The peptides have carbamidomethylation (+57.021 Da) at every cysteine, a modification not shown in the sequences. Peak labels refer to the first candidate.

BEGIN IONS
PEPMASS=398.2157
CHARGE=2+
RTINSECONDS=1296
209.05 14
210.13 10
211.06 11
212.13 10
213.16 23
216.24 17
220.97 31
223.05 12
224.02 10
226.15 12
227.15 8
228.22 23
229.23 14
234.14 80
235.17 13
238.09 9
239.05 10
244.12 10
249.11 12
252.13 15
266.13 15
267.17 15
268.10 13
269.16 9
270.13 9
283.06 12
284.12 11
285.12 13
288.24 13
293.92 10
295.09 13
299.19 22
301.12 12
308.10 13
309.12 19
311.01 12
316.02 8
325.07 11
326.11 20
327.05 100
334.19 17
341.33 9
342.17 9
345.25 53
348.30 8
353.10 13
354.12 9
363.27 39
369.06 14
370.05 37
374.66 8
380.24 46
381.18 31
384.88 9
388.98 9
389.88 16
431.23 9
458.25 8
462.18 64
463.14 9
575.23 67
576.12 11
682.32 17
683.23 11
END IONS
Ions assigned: 234.14 is y2; 363.27 is y3; 462.18 is y4; 575.23 is y5; 370.05 is y6 2+; 220.97 is b2; 334.19 is b3; 463.14 is y4 M+1; 576.12 is y5 M+1
Peptide candidates:
1) GYIVESK	0.98
Mods: none
Monoisotopic mass: 794.4174 Da
Mass error: -0.7 ppm
Backbone bonds with an ion: 5 of 6
Protein's organism: Bacillus subtilis

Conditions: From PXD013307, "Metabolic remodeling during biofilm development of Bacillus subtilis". The material is from Bacillus subtilis subsp. subtilis NCIB 3610 = ATCC 6051 = DSM 10. Experimental condition: strain: NCIB 3610; material: pellicle biofilm cells; time: 28 h. Cleaved with trypsin. Fragmentation | HCD. The fragment scans are low resolution (about ±0.5 m/z).